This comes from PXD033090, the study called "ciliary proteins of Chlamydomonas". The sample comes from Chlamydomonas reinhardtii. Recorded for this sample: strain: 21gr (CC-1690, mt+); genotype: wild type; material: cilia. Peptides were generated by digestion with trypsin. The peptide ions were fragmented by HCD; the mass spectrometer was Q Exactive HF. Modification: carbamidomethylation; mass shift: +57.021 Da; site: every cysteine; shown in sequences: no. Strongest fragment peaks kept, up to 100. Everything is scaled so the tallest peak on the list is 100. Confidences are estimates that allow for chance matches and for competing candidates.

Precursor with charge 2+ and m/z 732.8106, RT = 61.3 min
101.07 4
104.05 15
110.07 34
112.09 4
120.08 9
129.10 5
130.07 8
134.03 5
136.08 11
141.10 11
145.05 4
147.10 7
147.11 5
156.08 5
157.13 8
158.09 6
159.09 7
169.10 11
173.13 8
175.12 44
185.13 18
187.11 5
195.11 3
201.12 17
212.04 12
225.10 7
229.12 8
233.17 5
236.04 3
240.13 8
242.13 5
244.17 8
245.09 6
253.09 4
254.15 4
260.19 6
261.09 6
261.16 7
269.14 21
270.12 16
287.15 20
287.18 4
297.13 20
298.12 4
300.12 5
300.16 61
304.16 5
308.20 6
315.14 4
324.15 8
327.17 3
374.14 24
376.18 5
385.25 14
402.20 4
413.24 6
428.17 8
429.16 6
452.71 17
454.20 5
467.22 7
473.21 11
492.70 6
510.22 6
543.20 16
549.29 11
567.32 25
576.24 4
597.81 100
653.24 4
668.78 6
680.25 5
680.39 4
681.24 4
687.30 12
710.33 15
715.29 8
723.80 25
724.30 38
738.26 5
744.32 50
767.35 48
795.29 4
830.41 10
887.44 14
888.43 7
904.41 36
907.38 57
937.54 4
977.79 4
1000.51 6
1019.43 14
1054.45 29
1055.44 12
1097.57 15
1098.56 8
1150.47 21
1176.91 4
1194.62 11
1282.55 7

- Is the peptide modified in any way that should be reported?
  No, none to report.

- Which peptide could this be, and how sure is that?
  #1 QWMDHGGWYER [very strong, 99%]

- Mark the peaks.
  101.07 -> a_1+; 104.05 -> Imm-M; 110.07 -> Imm-H; 112.09 -> Imm-R-NH3; 136.08 -> Imm-Y; 158.09 -> y_1-NH3+; 159.09 -> Imm-W; 175.12 -> y_1+; 287.15 -> a_2+; 297.13 -> b_2-H2O+; 298.12 -> b_2-NH3+; 304.16 -> y_2+; 315.14 -> b_2+; 428.17 -> b_3-H2O+; 429.16 -> b_3-NH3+; 452.71 -> y_7++; 467.22 -> y_3+; 510.22 -> y_8++; 543.20 -> b_4-H2O+; 668.78 -> y_10++; 680.25 -> b_5-H2O+; 681.24 -> b_5-NH3+; 710.33 -> y_5+; 723.80 -> parent-H2O++; 724.30 -> parent-NH3++; 738.26 -> b_6-NH3+; 767.35 -> y_6+; 795.29 -> b_7-NH3+; 904.41 -> y_7+; 1019.43 -> y_8+; 1150.47 -> y_9+

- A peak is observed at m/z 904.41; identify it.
  m/z 904.41 is y_7+: the last 7 residues (HGGWYER), charge 1+.